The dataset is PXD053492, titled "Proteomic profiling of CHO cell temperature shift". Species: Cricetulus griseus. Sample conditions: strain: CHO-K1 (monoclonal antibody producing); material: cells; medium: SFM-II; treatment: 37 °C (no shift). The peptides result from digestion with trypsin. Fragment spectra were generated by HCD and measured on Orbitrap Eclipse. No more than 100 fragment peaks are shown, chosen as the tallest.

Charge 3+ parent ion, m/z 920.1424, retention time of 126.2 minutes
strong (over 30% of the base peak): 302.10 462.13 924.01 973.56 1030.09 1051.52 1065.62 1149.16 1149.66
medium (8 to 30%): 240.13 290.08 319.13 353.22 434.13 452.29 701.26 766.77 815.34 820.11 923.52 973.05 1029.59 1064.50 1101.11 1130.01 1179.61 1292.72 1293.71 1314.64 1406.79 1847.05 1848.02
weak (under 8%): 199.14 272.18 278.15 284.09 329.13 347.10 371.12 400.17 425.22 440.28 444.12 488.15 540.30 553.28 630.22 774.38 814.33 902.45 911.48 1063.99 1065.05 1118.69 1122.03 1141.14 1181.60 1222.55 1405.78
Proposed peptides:
#1 N(deam)GEC(cam)PAALVGGINVLLKPNTSVQFMK (prob. 0.98)
Modifications: deamidation on N1 and carbamidomethylation on C4; Molecular formula: C121H200N32O37S2; Calculated monoisotopic mass: 2757.4194 Da; Backbone bonds with an ion: 14 of 25; Order not shown by the fragments: N1-G2, P5-A6, G10-V14, P18-V22, M25-K26
Fragment annotation: internal PAA 240.13 | y2 278.15 | b3-H2O 284.09 | b3 302.10 | internal C(cam)PA 329.13 | internal GEC(cam) 347.10 | internal PAAL 353.22 | y3 425.22 | a4 434.13 | b4-H2O 444.12 | internal PAALV 452.29 | b4 462.13 | y4 553.28 | b6 630.22 | b7 701.26 | b8 814.33 | y17++ 923.52 | y18++ 973.05 | y19++ 1029.59 | y9 1051.52 | y22++ 1149.16 | y10 1179.61 | y11 1292.72 | y24++ 1293.71 | y12 1405.78 | y12 M+1 1406.79